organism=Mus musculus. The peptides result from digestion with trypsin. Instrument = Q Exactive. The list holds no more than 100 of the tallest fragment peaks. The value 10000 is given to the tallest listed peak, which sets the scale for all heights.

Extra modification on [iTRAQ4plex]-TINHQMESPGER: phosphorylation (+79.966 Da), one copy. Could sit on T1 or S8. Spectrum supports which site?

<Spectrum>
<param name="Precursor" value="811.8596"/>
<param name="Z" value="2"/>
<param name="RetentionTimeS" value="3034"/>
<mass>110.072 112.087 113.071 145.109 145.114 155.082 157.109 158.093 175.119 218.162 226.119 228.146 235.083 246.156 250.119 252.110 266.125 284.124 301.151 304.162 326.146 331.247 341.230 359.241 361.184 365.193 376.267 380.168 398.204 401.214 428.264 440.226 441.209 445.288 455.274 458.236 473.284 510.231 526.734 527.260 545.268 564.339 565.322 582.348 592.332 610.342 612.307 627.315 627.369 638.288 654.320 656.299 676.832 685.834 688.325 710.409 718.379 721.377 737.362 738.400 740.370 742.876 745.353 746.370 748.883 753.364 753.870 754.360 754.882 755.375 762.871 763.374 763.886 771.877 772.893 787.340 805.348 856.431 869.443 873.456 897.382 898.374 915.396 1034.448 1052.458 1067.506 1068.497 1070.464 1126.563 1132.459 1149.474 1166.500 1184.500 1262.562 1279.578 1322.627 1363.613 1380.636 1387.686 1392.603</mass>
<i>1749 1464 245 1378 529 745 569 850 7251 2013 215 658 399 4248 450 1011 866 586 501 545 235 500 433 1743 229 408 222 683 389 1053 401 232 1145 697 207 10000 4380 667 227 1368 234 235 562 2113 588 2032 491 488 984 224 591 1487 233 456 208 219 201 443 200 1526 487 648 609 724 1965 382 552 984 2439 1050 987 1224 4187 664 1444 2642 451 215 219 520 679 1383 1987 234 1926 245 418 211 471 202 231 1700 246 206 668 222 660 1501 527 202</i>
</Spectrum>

S8, not T1, is consistent with b1 at 246.156, b3 at 473.284 and b4 at 610.342. It sits on S8: [iTRAQ4plex]-TINHQMES[Phospho]PGER.

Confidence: near certain, 99%
Assigned peaks:
mz,ion
110.072,H immonium
112.087,R-NH3 immonium
145.109,whole tag
155.082,PG internal
157.109,y1-H2O
158.093,y1-NH3
175.119,y1
218.162,a1
246.156,b1
252.110,NH internal
266.125,HQ internal
284.124,PGE internal
304.162,y2
331.247,a2
341.230,b2-H2O
359.241,b2
361.184,y3
365.193,INH internal
380.168,NHQ internal
440.226,y4-H2O
441.209,y4-NH3
445.288,a3
455.274,b3-H2O
458.236,y4
473.284,b3
526.734,y9-H3PO4++
527.260,y5-H3PO4
582.348,a4
592.332,b4-H2O
610.342,b4
656.299,y6-H3PO4
710.409,a5
721.377,b5-NH3
738.400,b5
762.871,parent-H3PO4++
763.374,parent-H3PO4++ M+1
787.340,y7-H3PO4
869.443,b6
915.396,y8-H3PO4
1052.458,y9-H3PO4
1067.506,b8-H3PO4
1166.500,y10-H3PO4
1279.578,y11-H3PO4